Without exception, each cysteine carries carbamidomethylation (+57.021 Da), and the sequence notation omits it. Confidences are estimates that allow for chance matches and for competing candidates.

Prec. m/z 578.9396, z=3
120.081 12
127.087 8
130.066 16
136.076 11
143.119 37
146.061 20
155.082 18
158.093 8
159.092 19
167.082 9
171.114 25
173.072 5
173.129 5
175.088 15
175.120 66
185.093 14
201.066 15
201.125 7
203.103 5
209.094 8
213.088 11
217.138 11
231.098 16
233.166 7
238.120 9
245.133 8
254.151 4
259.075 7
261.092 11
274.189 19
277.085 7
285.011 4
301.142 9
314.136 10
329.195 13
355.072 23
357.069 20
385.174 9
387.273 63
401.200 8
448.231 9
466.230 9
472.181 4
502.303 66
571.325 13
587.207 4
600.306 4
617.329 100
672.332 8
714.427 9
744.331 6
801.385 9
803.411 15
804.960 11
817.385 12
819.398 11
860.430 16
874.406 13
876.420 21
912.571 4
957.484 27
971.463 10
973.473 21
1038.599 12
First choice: VATTEM[+15.9949]EPGWDDLVR [99%]
Modifications: oxidation on M6
Molecular formula: C74H115N19O27S
Monoisotopic mass: 1733.7931 Da
Error: +2.3 ppm
Intensity explained: 55%
Backbone bonds with an ion: 9 of 14
Ion assignments:
* 127.087 = internal-PG-CO
* 143.119 = a2
* 155.082 = internal-PG
* 158.093 = y1-NH3
* 159.092 = imm. W
* 171.114 = b2
* 175.120 = y1
* 185.093 = internal-TT-H2O
* 203.103 = internal-TT
* 213.088 = internal-TE-H2O
* 231.098 = internal-TE
* 254.151 = b3-H2O
* 259.075 = internal-EM[+15.9949]-H2O
* 274.189 = y2
* 277.085 = internal-EM[+15.9949]
* 387.273 = y3
* 502.303 = y4
* 600.306 = y5-NH3
* 617.329 = y5
* 803.411 = y6
* 860.430 = y7
* 957.484 = y8

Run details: The biological source of the sample is Homo sapiens. The enzyme used for digestion was trypsin. Fragmented using HCD.